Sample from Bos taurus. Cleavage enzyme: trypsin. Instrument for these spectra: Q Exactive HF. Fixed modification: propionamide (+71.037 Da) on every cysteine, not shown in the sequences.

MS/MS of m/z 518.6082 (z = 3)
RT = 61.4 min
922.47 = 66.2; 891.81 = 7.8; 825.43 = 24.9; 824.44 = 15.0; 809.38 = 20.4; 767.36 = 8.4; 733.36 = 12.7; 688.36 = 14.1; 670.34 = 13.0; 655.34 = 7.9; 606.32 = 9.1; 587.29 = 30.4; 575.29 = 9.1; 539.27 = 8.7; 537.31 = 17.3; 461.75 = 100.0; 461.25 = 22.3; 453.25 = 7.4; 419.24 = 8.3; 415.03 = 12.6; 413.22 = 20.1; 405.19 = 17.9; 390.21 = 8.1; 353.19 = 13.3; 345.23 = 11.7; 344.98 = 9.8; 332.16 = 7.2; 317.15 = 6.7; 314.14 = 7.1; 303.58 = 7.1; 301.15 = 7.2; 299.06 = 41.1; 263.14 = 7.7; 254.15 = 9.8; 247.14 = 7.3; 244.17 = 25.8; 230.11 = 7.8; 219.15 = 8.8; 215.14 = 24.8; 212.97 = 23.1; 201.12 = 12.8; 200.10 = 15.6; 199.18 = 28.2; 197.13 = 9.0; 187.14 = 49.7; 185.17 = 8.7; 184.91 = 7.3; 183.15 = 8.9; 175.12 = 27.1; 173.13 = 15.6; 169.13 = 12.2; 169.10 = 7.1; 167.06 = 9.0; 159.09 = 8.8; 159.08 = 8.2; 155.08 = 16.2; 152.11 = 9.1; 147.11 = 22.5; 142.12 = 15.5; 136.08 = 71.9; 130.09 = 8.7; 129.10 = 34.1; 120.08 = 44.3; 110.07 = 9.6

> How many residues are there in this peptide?
Peptide length = 15 residues.

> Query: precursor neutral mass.
The expression (m/z − 1.00728) × 3 evaluates to 1552.803 Da.

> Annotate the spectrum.
| m/z | ion |
|---|---|
| 461.75 | y8^2 |
| 922.47 | y8 |
| 187.14 | a2 |
| 120.08 | F immonium |
| 175.12 | y1 |
| 244.17 | a3 |
| 825.43 | y7 |
| 215.14 | b2 |
| 413.22 | y7^2 |
| 200.10 | int. GAA |
| 688.36 | y6 |
| 670.34 | y13^2 |
| 345.23 | y3 |
| 254.15 | b3-18 |
| 110.07 | H immonium |
| 575.29 | y5 |
| 606.32 | y11^2 |
| 197.13 | b2-18 |
| 419.24 | int. APHL |
| 159.08 | int. TG |
| 230.11 | int. TGA |
| 169.10 | int. AP |

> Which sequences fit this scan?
{"LTGAAFAPHLDDAVR": "99%"}

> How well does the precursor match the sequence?
The error is +1.9 ppm, given a calculated m/z of 518.6072.